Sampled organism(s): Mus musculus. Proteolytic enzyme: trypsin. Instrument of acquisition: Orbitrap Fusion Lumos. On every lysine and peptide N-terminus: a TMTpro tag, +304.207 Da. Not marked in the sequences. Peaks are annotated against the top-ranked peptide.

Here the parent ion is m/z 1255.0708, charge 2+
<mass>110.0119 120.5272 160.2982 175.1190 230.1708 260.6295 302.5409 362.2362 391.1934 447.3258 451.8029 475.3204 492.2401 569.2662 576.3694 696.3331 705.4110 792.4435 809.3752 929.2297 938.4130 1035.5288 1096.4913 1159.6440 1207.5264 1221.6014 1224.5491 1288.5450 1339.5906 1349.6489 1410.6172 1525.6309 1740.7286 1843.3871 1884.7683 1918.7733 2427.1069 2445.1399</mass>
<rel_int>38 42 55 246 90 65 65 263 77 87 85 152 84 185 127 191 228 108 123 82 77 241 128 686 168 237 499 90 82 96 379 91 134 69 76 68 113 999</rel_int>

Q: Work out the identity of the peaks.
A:
y1	175.1190
b1	362.2362
y3	391.1934
a2	447.3258
b2	475.3204
y4	492.2401
b3	576.3694
b4	705.4110
b5	792.4435
y7-CH4SO	809.3752
b7	1035.5288
y10-CH4SO	1096.4913
b9	1221.6014
y11-CH4SO	1224.5491
y11	1288.5450
b10	1349.6489
y13-CH4SO	1410.6172
y16-CH4SO	1740.7286

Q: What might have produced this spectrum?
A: GLTESQDADQASESM[Oxidation]FTSER, 0.99

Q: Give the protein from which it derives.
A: 18S rRNA (guanine-N(7))-methyltransferase (Bud23, Q9CY21), residues 215 to 234.

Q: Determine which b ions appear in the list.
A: b1, b2, b3, b4, b5, b7, b9 and b10.

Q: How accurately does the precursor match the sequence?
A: Calculation gives m/z 1255.0696, hence an error of +0.9 ppm.

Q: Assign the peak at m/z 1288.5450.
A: m/z 1288.5450 is labelled y11, which refers to the last 11 residues (QASESMFTSER), charge 1+.